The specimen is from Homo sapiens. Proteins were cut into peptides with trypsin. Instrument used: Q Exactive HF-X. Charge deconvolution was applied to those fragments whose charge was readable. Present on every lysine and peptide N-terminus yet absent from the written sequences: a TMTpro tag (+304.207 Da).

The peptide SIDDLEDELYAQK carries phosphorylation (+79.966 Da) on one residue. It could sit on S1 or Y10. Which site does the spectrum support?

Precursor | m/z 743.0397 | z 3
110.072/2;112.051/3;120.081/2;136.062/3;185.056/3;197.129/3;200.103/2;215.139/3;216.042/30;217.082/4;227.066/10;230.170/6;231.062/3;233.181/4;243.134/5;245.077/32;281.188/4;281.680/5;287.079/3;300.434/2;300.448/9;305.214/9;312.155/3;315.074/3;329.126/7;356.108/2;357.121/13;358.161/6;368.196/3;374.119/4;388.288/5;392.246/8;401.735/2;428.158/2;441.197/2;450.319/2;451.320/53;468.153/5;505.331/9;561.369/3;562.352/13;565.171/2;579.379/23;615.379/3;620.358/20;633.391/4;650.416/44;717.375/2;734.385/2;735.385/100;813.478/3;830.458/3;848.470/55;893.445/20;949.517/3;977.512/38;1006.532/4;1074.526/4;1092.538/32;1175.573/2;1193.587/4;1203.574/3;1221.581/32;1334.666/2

SIDDLEDELY[Phospho]AQK, with Y10 as the site. For b4 at 735.385, b5 at 848.470 and b6 at 977.512, Y10 gives a match and placement on S1 gives none.

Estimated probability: 99%
Ions assigned:
  200.10 internal AQ
  215.14 internal LE-28
  216.04 immonium Y(ph)
  217.08 internal ED-28
  227.07 internal ED-18
  231.06 internal DD
  243.13 internal LE
  245.08 internal ED
  281.68 y2-17^2
  287.08 internal Y[Phospho]A-28
  305.21 whole tag
  315.07 internal Y[Phospho]A
  329.13 internal LY[Phospho]-28
  356.11 internal EDE-18
  357.12 internal LY[Phospho]
  358.16 internal DLE
  374.12 internal EDE
  392.25 b1
  428.16 internal LY[Phospho]A
  451.32 y1
  505.33 b2
  561.37 y2-18
  562.35 y2-17
  579.38 y2
  620.36 b3
  633.39 y3-17
  650.42 y3
  717.38 b4-18
  735.39 b4
  830.46 b5-18
  848.47 b5
  893.45 y4
  949.52 a6
  977.51 b6
  1006.53 y5
  1074.53 b7-18
  1092.54 b7
  1193.59 a8
  1203.57 b8-18
  1221.58 b8
  1334.67 b9